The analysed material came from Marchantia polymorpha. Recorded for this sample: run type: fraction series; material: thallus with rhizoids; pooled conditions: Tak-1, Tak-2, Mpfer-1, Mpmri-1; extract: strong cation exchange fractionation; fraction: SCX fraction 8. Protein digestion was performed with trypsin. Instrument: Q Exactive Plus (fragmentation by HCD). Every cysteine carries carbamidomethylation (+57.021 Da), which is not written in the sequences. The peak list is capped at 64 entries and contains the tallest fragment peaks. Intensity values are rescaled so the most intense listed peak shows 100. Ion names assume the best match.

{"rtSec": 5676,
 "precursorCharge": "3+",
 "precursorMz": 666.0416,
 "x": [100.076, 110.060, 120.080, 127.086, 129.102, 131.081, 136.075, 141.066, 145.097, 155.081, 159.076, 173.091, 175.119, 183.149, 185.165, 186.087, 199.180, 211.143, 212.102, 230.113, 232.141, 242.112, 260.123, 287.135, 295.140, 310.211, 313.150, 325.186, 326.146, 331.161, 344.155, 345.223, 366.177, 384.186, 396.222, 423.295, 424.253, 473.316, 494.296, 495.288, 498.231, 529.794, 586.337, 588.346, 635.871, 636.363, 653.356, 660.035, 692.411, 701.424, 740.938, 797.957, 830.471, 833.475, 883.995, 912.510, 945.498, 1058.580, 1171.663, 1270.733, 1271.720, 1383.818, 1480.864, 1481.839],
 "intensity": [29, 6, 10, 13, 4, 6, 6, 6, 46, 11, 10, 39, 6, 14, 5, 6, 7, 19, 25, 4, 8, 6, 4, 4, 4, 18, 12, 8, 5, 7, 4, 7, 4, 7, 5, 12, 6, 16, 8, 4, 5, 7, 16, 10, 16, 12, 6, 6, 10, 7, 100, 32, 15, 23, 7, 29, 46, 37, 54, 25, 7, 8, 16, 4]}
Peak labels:
int. TG-CO: 131.081
int. TG-H2O: 141.066
a2: 145.097
b2-H2O: 155.081
int. TG: 159.076
b2: 173.091
y1: 175.119
int. PL-CO: 183.149
int. AN: 186.087
int. PL: 211.143
b3-H2O: 212.102
b3: 230.113
y2: 232.141
int. TGT-H2O: 242.112
int. TGT: 260.123
int. TAN: 287.135
int. PLV: 310.211
b4-H2O: 313.150
int. NPL: 325.186
b4: 331.161
int. GTAN: 344.155
y3: 345.223
b5-H2O: 384.186
int. ANPL: 396.222
int. PLVL: 423.295
int. NPLV: 424.253
y4: 473.316
b6-H2O: 498.231
y9^2: 529.794
y10^2: 586.337
y5: 588.346
y11^2: 635.871
precursor-H2O^3: 660.035
y12^2: 692.411
y6: 701.424
y13^2: 740.938
y14^2: 797.957
y7: 830.471
y15^2: 833.475
y16^2: 883.995
y17^2: 912.510
y8: 945.498
y9: 1058.580
y10: 1171.663
y11: 1270.733
y12: 1383.818
y13: 1480.864
Proposed peptide: ATGTANPLVLIDEIDKLGR
Assignment confidence: 99%
Also possible: -
Modified residues: none | Calculated monoisotopic mass: 1995.1001 Da | Explained intensity: 85% | Measured neutral mass: 1995.103 Da | Order taken from the database: A1-T2